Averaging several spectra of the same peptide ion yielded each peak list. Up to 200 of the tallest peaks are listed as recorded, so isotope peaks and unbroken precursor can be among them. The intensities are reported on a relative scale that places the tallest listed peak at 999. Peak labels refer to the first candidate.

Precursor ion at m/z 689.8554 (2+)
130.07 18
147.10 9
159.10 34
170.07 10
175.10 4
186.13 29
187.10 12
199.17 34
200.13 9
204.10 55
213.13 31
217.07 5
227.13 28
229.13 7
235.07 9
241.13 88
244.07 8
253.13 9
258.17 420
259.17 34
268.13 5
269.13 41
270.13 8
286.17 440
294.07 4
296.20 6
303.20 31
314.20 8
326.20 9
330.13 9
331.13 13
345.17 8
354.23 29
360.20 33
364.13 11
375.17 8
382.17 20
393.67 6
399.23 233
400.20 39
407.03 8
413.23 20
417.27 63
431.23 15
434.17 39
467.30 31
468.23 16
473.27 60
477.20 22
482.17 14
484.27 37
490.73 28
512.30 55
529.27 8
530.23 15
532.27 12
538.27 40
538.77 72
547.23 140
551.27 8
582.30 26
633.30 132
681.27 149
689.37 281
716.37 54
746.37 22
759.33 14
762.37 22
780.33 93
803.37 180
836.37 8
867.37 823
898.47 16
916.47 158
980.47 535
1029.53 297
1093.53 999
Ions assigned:
204.10,y2+ +GK
303.20,y3+ +V
417.27,y4+ +N
633.30,y6+ +SE
780.33,y7+ +M(ox)
867.37,y8+ +S
434.17,y8++
980.47,y9+ +L
490.73,y9++
1093.53,y10+ +L
547.23,y10++
286.17,b2+ +WV
399.23,b3+ +L
512.30,b4+ +L
746.37,b6+ +SM(ox)
186.13,y2-H2O+
762.37,y7-H2O+
538.27,y10-H2O++
269.13,b2-NH3+
582.30,b5-NH3+
258.17,a2+
484.27,a4+
Putative peptide: WVLLSM(ox)SENVGK
Est. probability: 99%
Modifications: oxidation on M6; Chemical formula: C61H99N15O19S; Backbone bonds with an ion: 8 of 11; Protein: Mannose-binding protein C (Mbl2, P08661); Protein positions: 121-132; Taxon: Rattus norvegicus

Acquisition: Species of origin: Rattus norvegicus. Dissociation method: CID. Fragment m/z values are accurate only to about 0.5.